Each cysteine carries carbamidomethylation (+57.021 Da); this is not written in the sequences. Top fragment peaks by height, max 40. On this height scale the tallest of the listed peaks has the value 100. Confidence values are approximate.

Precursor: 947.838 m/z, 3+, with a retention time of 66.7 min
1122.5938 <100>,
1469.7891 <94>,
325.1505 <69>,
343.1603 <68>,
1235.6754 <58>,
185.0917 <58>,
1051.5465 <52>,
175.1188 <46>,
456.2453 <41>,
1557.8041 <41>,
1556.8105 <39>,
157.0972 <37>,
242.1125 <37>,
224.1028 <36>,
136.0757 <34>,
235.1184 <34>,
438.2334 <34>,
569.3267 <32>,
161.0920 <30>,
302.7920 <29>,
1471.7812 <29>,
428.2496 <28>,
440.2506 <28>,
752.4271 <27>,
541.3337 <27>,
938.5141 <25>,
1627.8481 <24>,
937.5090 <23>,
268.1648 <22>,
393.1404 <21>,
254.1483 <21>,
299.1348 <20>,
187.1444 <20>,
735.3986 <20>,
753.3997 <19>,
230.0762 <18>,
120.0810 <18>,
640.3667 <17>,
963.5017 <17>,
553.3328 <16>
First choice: TSPSGTLLATATLASPHLANGQYSTLLR (prob. 90%)
Mods: none; Elemental formula: C124H205N35O41; Explained intensity: 59%; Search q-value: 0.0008; Precursor neutral mass: 2840.492 Da; Stretches of unproven order: T1-L13, G21-Q22, Y23-L27
Ions assigned: 136.08 (immonium Y); 161.09 (a2+); 175.12 (y1+); 224.10 (internal PSG-H2O); 242.11 (internal PSG); 343.16 (internal PSGT); 456.25 (internal PSGTL); 569.33 (internal PSGTLL); 735.40 (y13++); 752.43 (y6+); 937.51 (y8+); 938.51 (y8+ iso1); 1051.55 (y9+); 1122.59 (y10+); 1235.68 (y11+); 1469.79 (b16+); 1556.81 (y14+); 1557.80 (y14+ iso1); 1627.85 (y15+)

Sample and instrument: The study's record names Lodderomyces parapsilosis and Planoprotostelium fungivorum. Recorded for this sample: material: amoeba trophozoite cytoplasmic granules; medium: 2 mM phosphate buffer with Candida parapsilosis as food; extract: 2% acetic acid extract of membrane pellet, 10 kDa concentrated. Protease for the digest: trypsin. Acquisition instrument: Q Exactive HF.